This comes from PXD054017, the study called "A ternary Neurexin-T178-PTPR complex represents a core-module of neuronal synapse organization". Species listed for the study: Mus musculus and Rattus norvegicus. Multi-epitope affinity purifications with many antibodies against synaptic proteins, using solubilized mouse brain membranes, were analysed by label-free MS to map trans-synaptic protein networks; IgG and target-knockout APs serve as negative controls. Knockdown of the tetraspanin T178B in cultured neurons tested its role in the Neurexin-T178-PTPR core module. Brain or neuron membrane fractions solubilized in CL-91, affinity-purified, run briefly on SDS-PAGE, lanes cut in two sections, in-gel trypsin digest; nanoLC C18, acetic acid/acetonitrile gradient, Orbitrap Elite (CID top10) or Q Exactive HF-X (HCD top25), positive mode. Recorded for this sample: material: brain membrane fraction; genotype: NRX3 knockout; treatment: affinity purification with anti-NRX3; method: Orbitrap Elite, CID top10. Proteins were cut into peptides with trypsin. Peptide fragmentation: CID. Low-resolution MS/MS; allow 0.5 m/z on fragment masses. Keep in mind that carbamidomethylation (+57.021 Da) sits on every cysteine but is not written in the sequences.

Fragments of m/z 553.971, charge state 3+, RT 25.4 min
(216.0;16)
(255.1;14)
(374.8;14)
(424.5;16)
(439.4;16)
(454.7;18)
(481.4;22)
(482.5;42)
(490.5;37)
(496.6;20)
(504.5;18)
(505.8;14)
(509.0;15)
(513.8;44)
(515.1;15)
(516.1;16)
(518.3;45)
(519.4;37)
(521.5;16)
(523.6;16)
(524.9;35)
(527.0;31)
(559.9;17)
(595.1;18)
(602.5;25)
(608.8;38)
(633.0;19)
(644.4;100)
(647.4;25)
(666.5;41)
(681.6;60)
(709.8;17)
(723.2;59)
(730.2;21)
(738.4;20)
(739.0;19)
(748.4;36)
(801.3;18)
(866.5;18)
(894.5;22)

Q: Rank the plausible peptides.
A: SQLKEIGGVTESQKR (99%)

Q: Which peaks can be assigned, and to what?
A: 723.2 is y13 2+, 518.3 is y4, 482.5 is y13 3+, 666.5 is y12 2+, 748.4 is y6, 524.9 is y14 3+, 647.4 is y5, 602.5 is y11 2+, 894.5 is b9-H2O, 481.4 is y9 2+, 424.5 is y7 2+, 216.0 is b2, 439.4 is b4-H2O, 374.8 is y6 2+

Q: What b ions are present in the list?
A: b2.